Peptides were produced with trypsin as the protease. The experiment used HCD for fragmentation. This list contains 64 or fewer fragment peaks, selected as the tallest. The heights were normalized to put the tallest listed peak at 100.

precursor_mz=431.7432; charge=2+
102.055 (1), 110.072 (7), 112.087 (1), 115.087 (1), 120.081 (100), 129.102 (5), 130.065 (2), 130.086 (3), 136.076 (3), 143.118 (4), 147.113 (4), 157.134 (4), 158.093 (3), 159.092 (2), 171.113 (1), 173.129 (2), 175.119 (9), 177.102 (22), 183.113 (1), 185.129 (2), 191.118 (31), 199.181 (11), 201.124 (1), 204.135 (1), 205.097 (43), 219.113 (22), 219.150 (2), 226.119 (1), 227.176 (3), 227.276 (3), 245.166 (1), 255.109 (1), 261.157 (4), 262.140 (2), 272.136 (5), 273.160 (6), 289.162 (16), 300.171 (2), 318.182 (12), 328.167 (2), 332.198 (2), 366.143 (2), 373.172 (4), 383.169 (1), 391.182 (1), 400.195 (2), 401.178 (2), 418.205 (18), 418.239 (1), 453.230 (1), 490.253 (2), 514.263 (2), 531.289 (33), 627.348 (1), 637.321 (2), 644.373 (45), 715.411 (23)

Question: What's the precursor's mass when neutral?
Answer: Computed: 861.472 Da. Method: (m/z − 1.00728) × 2.

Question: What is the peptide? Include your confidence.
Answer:
1. FALIENR (0.99)

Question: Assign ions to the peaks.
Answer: 120.081 = F immonium, 644.373 = y5+, 531.289 = y4+, 191.118 = a2+, 715.411 = y6+, 219.113 = b2+, 418.205 = y3+, 289.162 = y2+, 199.181 = int LI-CO, 175.119 = y1+, 272.136 = y2-NH3+, 157.134 = int AL-CO, 227.176 = int LI, 158.093 = y1-NH3+, 332.198 = b3+, 401.178 = y3-NH3+, 400.195 = y3-H2O+, 185.129 = int AL, 514.263 = y4-NH3+, 627.348 = y5-NH3+, 102.055 = E immonium, 112.087 = R-NH3 immonium

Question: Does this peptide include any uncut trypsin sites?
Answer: No.

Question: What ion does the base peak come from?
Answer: m/z 120.081 is identified as F immonium, representing the immonium ion of phenylalanine.